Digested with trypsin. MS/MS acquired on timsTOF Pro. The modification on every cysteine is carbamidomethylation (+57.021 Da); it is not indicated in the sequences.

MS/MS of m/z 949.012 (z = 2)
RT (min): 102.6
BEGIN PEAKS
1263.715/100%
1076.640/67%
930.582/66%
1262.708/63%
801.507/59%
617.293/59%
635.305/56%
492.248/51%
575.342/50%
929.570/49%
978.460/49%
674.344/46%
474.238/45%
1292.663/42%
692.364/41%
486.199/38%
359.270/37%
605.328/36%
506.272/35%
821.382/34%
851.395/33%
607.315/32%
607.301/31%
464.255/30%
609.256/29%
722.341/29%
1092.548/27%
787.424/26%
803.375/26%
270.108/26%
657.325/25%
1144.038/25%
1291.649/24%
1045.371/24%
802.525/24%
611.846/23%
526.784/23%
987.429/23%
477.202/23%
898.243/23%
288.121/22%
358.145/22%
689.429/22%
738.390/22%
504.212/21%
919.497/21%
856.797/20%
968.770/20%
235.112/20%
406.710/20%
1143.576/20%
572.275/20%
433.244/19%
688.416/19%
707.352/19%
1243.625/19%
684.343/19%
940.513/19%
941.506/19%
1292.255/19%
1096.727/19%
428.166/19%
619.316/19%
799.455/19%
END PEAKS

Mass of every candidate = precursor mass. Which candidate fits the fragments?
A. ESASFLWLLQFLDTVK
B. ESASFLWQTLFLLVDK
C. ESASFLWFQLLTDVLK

Option C. The b and y ions that match come to 7 for A, 6 for B and 10 for C.

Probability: 99%
Fragment ions:
359.270,y3
575.342,y5
688.416,y6
801.507,y7
929.570,y8
1076.640,y9
1262.708,y10
288.121,b3
635.305,b6
821.382,b7
270.108,b3-H2O
504.212,b5-H2O
617.293,b6-H2O
803.375,b7-H2O
940.513,prec-NH3++